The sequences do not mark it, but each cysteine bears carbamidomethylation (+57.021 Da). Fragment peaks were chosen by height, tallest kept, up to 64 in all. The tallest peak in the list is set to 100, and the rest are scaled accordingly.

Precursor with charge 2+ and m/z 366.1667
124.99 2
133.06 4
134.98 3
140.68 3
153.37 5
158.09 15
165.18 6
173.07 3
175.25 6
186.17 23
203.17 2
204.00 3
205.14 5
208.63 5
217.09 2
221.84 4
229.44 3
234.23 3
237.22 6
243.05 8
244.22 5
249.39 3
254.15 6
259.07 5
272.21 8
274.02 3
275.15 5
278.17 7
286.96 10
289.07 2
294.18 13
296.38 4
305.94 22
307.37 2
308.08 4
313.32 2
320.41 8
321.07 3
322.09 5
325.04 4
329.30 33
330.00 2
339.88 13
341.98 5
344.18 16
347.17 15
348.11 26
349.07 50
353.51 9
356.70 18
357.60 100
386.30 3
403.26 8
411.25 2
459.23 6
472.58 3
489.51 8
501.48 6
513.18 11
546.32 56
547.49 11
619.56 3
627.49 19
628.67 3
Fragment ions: p-H2O++ 357.60; y5+ 546.32; y3+ 329.30; b2+ 186.17; a2+ or y1-NH3+ 158.09; y5+ isotope 547.49; b3+ 243.05; b4+ 403.26; y2+ 272.21; y1+ 175.25
Candidate: NAGCGPR (confidence 95%)
Modifications: only the fixed ones
Formula: C27H46N12O10S
Matched intensity: 41%
Backbone bonds with an ion: 5 of 6
Measured neutral mass: 730.319 Da
Order taken from the database: N1-A2

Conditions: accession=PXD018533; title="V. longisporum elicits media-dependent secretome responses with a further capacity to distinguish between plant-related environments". Taxonomy: Verticillium longisporum. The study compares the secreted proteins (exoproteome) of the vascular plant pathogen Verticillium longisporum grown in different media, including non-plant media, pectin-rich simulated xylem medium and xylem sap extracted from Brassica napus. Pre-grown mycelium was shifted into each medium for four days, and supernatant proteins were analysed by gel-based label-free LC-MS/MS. Sample details: strain: Vl43; material: culture supernatant (exoproteome); medium: simulated xylem medium; time: 4 days in test medium after 4 days pre-culture. The digesting enzyme was trypsin. The measurements used LTQ Orbitrap Velos as the mass spectrometer and CID for fragmentation. Fragment tolerance: 0.5 m/z.